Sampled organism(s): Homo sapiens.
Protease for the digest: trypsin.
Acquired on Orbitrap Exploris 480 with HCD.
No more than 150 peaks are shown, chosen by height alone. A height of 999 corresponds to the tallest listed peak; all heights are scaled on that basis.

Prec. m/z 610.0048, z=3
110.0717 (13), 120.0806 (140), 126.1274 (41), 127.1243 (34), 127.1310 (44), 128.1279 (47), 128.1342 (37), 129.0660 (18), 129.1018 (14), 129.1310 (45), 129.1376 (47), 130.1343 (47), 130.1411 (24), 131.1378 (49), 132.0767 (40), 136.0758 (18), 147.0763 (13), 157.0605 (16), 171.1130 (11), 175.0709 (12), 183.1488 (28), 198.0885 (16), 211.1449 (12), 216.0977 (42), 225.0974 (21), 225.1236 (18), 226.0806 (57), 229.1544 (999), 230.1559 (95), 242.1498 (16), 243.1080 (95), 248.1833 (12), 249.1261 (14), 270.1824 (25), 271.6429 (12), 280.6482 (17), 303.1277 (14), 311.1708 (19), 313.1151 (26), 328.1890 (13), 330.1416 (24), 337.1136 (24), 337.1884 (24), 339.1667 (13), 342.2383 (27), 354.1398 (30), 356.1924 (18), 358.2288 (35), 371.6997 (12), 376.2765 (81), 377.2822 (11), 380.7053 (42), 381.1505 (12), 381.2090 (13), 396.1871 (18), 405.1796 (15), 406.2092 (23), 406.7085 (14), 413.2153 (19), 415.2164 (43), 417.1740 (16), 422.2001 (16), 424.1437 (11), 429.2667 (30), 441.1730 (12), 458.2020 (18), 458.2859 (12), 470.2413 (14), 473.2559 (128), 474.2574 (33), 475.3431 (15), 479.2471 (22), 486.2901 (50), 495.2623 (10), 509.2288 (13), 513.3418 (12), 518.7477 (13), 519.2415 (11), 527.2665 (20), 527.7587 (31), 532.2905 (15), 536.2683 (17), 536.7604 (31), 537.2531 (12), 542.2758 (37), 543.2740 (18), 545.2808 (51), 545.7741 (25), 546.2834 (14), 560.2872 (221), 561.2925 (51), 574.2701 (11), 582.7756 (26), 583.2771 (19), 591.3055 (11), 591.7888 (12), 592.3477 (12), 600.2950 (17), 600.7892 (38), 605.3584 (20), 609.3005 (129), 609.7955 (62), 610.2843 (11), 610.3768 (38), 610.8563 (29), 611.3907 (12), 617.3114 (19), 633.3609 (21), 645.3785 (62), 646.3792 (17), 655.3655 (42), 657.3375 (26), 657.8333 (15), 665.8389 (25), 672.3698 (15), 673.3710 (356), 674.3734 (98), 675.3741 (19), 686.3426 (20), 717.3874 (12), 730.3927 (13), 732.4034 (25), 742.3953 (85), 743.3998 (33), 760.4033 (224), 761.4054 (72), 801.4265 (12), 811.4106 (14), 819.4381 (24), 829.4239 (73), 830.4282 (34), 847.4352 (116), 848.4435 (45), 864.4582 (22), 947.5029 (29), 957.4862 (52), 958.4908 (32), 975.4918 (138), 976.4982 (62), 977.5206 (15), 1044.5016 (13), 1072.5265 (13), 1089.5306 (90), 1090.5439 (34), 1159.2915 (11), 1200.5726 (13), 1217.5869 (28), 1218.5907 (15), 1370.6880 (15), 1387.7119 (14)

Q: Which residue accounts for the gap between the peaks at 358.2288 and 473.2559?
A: gap=115.0271; residue=aspartate (D); residue mass=115.0269

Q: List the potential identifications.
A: [+229.1629]-QDSLSSQNQLGVLPL
Confidence: secure

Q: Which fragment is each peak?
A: 126.1274 reporter ion, 127.1243 reporter ion, 127.1310 reporter ion, 128.1279 reporter ion, 128.1342 reporter ion, 129.1310 reporter ion, 129.1376 reporter ion, 130.1343 reporter ion, 130.1411 reporter ion, 131.1378 reporter ion, 147.0763 int SS-CO, 157.0605 int SS-H2O, 171.1130 int LG, 175.0709 int SS, 198.0885 int SQ-H2O, 211.1449 y2-H2O, 216.0977 int SQ, 229.1544 y2, 230.1559 y2 M+1, 242.1498 int QL, 243.1080 int QN, 270.1824 int LGV, 303.1277 int SSQ, 330.1416 int SQN, 342.2383 y3, 356.1924 int NQL, 358.2288 b1, 413.2153 int NQLG, 417.1740 int SSQN, 458.2020 int SQNQ, 473.2559 b2, 474.2574 b2 M+1, 532.2905 a3, 542.2758 b3-H2O, 543.2740 b3-H2O M+1, 560.2872 b3, 561.2925 b3 M+1, 645.3785 a4, 646.3792 a4 M+1, 655.3655 b4-H2O, 673.3710 b4, 674.3734 b4 M+1, 675.3741 b4 M+2, 732.4034 a5, 742.3953 b5-H2O, 743.3998 b5-H2O M+1, 760.4033 b5, 761.4054 b5 M+1, 819.4381 a6, 829.4239 b6-H2O, 830.4282 b6-H2O M+1, 847.4352 b6, 848.4435 b6 M+1, 947.5029 a7, 957.4862 b7-H2O, 958.4908 b7-H2O M+1, 975.4918 b7, 976.4982 b7 M+1, 1089.5306 b8, 1200.5726 b9-NH3, 1217.5869 b9, 1218.5907 b9 M+1, 1387.7119 b11